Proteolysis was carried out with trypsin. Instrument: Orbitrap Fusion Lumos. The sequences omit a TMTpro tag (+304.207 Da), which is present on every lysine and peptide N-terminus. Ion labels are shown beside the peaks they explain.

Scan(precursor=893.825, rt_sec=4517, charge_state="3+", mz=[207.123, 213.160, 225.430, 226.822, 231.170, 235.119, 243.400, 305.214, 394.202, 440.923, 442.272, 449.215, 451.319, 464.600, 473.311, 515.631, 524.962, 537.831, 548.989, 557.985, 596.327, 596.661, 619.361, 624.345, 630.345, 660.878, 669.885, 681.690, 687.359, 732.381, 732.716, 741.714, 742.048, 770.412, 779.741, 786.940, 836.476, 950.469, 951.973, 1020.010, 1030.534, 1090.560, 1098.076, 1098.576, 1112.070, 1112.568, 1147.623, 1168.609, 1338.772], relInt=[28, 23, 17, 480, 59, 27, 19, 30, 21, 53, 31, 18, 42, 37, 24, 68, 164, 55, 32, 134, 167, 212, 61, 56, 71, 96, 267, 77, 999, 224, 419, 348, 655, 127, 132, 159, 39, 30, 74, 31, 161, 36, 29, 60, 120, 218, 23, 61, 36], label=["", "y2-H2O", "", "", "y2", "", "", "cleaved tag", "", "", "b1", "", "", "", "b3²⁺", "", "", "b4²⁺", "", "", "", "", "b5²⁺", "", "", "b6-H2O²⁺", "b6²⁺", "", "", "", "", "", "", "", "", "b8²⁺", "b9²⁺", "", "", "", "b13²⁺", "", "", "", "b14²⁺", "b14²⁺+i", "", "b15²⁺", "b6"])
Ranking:
1. HKAEYTPHVDTGDYIIVL (very strong)
Modified residues: only the fixed ones | Elemental formula: C111[13C]14H193N25[15N]4O35 | Monoisotopic mass: 2678.4565 Da | Explained intensity: 23% | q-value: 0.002 | Precursor neutral mass: 2678.453 Da | Peptide ends: one end was not made by the enzyme